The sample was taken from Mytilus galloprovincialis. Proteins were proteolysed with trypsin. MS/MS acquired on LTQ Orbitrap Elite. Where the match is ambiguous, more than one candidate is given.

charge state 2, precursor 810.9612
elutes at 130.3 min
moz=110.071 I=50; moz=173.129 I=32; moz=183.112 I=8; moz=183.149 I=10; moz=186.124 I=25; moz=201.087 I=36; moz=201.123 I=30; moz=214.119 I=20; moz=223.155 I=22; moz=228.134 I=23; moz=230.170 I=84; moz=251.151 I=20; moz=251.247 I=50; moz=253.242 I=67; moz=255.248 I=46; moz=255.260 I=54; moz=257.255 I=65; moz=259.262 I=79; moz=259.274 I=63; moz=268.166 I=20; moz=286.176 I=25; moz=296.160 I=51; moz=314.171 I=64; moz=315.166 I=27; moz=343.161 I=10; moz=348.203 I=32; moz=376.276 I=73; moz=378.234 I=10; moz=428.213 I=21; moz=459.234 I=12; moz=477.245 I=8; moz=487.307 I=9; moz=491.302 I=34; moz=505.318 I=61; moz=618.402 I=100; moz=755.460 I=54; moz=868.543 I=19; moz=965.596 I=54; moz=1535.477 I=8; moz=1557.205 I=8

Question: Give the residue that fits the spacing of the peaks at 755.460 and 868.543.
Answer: Delta = 113.083; match: leucine or isoleucine (L/I) (residue mass 113.084).

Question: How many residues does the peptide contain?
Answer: 12 residues.

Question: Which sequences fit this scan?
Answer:
1) [+42.0106]-ASINVEPLHLEK[+229.1629], probability 99%

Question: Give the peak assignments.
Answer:
110.071  H immonium
173.129  internal SI-CO
183.112  internal SI-H2O
186.124  internal NV-CO
201.087  b(2)
201.123  internal SI
214.119  internal NV
223.155  internal LH-CO
228.134  internal IN
230.170  whole tag
251.151  internal LH
286.176  a(3)
296.160  b(3)-H2O
314.171  b(3)
315.166  internal SIN
343.161  internal NVE
348.203  internal PLH
376.276  y(1)
428.213  b(4)
477.245  internal EPLH
487.307  y(2)-H2O
505.318  y(2)
618.402  y(3)
755.460  y(4)
868.543  y(5)
965.596  y(6)

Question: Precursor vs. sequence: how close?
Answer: That is an error of -0.4 ppm, since the calculated m/z is 810.9616.

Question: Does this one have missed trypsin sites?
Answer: Missed cleavages: none.

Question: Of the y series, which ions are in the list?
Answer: y1, y2, y3, y4, y5 and y6.